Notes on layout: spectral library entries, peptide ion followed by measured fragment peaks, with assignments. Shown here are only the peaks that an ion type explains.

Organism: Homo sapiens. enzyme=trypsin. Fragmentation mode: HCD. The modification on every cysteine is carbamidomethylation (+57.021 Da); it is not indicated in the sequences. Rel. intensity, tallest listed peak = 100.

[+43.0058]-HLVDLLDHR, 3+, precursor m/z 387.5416
153.076 10 a1
156.592 6 y2++
158.092 5 y1-NH3
175.118 35 y1
181.071 12 b1
270.647 5 y4++
294.155 12 b2
295.151 5 y2-NH3
312.176 100 y2
427.203 31 y3
508.248 21 b4
540.285 14 y4
768.399 8 y6
Reliability: 0.99

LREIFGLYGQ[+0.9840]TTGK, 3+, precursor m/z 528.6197
120.081 14 Imm-F
129.103 2 y1-H2O
136.076 62 Imm-Y
143.118 2 internal-GL-CO
171.113 2 internal-GL
187.072 1 internal-GQ[+0.9840]
204.135 7 y2
221.092 5 internal-YG
249.159 2 internal-LY-CO
277.154 1 internal-LY
305.183 6 y3
358.708 6 b6++
369.180 2 y7-H2O++
378.183 46 y7++
399.235 2 b3
406.231 15 y4
415.251 6 b7++
484.323 2 a4
496.781 2 b8++
512.319 10 b4
522.617 5 p-H2O+++
525.289 2 b9++
535.276 11 y5
574.286 5 y6-H2O
592.295 100 y6
659.389 12 b5
716.410 73 b6
755.358 75 y7
801.501 11 a7
829.495 83 b7
868.438 3 y8
925.458 10 y9
Reliability: 0.99